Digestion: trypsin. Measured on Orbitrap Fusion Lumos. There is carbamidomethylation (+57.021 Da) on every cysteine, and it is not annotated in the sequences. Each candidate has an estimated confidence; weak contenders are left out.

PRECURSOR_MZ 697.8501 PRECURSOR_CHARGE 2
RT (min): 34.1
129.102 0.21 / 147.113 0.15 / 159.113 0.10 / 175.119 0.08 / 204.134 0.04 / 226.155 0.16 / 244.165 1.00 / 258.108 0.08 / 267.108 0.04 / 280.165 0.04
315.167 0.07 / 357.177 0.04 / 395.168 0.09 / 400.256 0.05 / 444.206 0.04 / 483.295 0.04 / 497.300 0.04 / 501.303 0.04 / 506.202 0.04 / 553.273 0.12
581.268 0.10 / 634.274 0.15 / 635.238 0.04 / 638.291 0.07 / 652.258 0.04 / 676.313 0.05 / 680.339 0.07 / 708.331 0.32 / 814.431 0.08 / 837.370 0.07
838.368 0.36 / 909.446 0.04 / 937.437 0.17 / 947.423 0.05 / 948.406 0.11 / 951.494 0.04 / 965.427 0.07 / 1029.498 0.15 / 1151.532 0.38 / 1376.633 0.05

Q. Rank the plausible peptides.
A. SVQEHGAEVVDPK, 0.99

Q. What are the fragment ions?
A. y1-H2O at 129.102; y1 at 147.113; a2 at 159.113; y2-H2O at 226.155; y2 at 244.165; internal QE at 258.108; internal EH at 267.108; b3 at 315.167; internal VQE at 357.177; internal QEH at 395.168; b4 at 444.206; a5 at 553.273; b5 at 581.268; b6 at 638.291; y8 at 814.431; b8 at 838.368; a9 at 909.446; b9 at 937.437; y9 at 951.494; b11 at 1151.532

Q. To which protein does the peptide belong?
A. SEP domain-containing protein (g.24854, A0A1B6FJ91, Cuerna arida), residues 145 to 157 (shared; other genes: 1).

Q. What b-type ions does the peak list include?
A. b3, b4, b5, b6, b8, b9 and b11.